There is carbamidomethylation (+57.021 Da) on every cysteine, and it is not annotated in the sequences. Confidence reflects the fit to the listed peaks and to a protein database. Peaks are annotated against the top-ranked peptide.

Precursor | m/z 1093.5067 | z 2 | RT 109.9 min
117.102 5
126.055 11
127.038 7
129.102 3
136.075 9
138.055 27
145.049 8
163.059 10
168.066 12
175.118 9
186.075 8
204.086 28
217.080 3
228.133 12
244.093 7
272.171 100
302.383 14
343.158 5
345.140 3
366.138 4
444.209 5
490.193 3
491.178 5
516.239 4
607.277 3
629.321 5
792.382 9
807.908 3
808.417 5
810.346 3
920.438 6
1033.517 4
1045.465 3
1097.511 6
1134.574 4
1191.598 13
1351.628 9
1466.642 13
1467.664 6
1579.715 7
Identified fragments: y1 (175.118), y2 (272.171), y4 (516.239), y5 (629.321), y6 (792.382), y7 (920.438), y8 (1033.517), y9 (1134.574), y10 (1191.598), y11 (1351.628), y12 (1466.642), y13 (1579.715), b2 (228.133), b3 (343.158), b4 (444.209), b5 (607.277), internal-DT (217.080), internal-QD (244.093), internal-QDT (345.140), Imm-Y (136.075), y12 iso1 (1467.664)
Proposed sequence: VQDTYLDCGTLQYLEDPR (firm)
Molecular formula: C94H144N24O34S
Monoisotopic mass: 2184.9997 Da
Mass error: -0.4 ppm
Cleavages seen: 15 of 17
Measured neutral mass: 2184.999 Da

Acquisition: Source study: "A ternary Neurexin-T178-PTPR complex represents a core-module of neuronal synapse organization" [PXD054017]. The study's record names Mus musculus and Rattus norvegicus. Multi-epitope affinity purifications with many antibodies against synaptic proteins, using solubilized mouse brain membranes, were analysed by label-free MS to map trans-synaptic protein networks; IgG and target-knockout APs serve as negative controls. Knockdown of the tetraspanin T178B in cultured neurons tested its role in the Neurexin-T178-PTPR core module. The sample: material: brain membrane fraction; treatment: none (input membranes); method: Q Exactive HF-X, HCD top25. Cleaved with trypsin. The fragmentation method was HCD.